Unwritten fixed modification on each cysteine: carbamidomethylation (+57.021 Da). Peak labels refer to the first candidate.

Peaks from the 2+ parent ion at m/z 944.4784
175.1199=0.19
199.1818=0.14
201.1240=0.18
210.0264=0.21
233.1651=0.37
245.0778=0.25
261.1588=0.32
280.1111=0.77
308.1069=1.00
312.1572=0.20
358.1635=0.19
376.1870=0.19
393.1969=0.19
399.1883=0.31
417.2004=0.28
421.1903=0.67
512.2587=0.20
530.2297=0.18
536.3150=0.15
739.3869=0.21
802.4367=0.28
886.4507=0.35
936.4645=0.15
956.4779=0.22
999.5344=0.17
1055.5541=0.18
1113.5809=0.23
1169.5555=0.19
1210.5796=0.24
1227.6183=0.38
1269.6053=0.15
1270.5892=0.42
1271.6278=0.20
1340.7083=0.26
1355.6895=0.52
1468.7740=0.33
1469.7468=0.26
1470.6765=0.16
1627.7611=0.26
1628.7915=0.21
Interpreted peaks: 261.1588 (y2), 312.1572 (b3-H2O), 399.1883 (b4-H2O), 417.2004 (b4), 512.2587 (y4), 530.2297 (b5-H2O), 739.3869 (y6), 886.4507 (y7), 999.5344 (y8), 1113.5809 (y9), 1210.5796 (y10-NH3), 1227.6183 (y10), 1340.7083 (y11), 1627.7611 (b14)
Top candidate: DTLSMLNNIFNINHNK
Assignment confidence: firm, 99%
Other possibilities: n/a
PTMs: none
Calculated monoisotopic mass: 1886.9309 Da
Matched intensity: 32%
Precursor neutral mass: 1886.942 Da
Stretches of unproven order: D1-S4, N11-I12, N13-H14, N15-K16

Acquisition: Digest: trypsin. Note that fragmentation was by HCD.